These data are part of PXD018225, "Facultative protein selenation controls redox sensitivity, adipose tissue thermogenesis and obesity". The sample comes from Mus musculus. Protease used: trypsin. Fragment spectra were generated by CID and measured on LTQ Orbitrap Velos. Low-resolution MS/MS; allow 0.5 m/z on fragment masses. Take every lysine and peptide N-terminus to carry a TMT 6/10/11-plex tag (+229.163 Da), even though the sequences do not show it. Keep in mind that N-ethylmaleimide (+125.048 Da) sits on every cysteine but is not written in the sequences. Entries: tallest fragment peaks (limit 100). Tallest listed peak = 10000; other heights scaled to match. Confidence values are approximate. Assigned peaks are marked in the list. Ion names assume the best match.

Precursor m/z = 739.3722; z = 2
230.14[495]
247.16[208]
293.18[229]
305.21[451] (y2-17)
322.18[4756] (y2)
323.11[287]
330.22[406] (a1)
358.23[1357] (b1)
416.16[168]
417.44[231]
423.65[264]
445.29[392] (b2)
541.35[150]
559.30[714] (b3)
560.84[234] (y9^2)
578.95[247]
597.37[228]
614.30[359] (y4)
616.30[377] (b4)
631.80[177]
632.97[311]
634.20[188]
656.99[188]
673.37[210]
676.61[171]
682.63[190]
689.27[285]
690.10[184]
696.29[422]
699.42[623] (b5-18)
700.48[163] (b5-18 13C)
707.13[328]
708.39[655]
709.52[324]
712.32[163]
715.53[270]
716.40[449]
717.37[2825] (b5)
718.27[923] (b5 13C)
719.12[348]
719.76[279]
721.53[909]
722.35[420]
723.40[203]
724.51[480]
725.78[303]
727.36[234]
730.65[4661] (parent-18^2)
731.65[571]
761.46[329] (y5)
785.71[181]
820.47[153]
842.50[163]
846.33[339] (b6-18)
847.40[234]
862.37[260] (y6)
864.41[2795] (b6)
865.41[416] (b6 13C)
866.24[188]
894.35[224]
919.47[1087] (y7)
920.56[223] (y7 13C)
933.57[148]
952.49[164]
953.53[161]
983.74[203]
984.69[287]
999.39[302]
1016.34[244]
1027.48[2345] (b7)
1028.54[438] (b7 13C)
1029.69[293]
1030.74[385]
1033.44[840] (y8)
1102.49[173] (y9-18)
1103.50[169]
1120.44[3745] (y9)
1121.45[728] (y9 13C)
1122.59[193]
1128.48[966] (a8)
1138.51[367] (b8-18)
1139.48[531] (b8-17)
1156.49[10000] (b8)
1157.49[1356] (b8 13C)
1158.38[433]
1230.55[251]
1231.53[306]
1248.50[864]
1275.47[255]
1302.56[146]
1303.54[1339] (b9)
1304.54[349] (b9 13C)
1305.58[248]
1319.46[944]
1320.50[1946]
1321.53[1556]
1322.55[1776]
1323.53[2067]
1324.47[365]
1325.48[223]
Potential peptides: {"QSNGTFYEFR": 0.99}
Chemical formula: C64[13C]4H97N16[15N]O20
Calculated mass: 1476.7200 Da
Precursor error: +6.6 ppm
Intensity explained: 64%
Backbone bonds with an ion: 9 of 9
Organism: Mus musculus
Neutral mass: 1476.730 Da
Stretches of unproven order: none